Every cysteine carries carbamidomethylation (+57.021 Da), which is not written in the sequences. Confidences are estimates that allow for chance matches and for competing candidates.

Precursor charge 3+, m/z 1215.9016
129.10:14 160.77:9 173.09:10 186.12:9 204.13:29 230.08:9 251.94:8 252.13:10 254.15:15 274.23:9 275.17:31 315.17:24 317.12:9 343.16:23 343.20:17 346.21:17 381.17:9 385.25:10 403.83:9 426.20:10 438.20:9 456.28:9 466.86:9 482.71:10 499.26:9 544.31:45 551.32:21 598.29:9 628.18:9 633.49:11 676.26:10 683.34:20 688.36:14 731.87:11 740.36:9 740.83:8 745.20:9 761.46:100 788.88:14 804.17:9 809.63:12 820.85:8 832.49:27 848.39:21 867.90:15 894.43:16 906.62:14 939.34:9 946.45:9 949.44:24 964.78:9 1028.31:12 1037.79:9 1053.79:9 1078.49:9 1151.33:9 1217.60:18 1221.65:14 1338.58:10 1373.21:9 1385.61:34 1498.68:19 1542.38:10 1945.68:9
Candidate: (carb)-EGITGPPADSSKPIGPDDAIDALSSDFTCGSPTAAGK (90%)
Molecular formula: C153H241N41O60S | Theoretical neutral mass: 3644.6788 Da | Error: +1.1 ppm | Cleavages seen: 12 of 36 | Source protein: Calpastatin (CAST, P20810) | Position in protein: 213-249 | Species: Homo sapiens | Residues whose order the peaks leave open: E1-G2, T4-P6, P7-A22, S24-F27, G30-S31, P32-T33, G36-K37
Fragment matches: [(544.31, "y6"), (1385.61, "y14"), (275.17, "y3"), (204.13, "y2"), (315.17, "a3"), (949.44, "y10"), (343.16, "b3"), (848.39, "y9"), (1498.68, "y15"), (346.21, "y4"), (688.36, "y8"), (129.10, "y1-H2O"), (426.20, "b4-H2O"), (252.13, "internal GPP"), (598.29, "b6"), (1078.49, "y11-H2O"), (381.17, "internal PPAD"), (186.12, "y2-H2O"), (230.08, "b2")]

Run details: The sample was obtained from Homo sapiens. Recorded for this sample: clinical group: histologically normal; time: adult; material: CD4+ T cells; extract: basic reversed-phase peptide fractionation; method: basic reversed-phase fractionation, LTQ Orbitrap Elite; fraction: 04. Peptides were produced with trypsin as the protease. The data were collected using HCD fragmentation.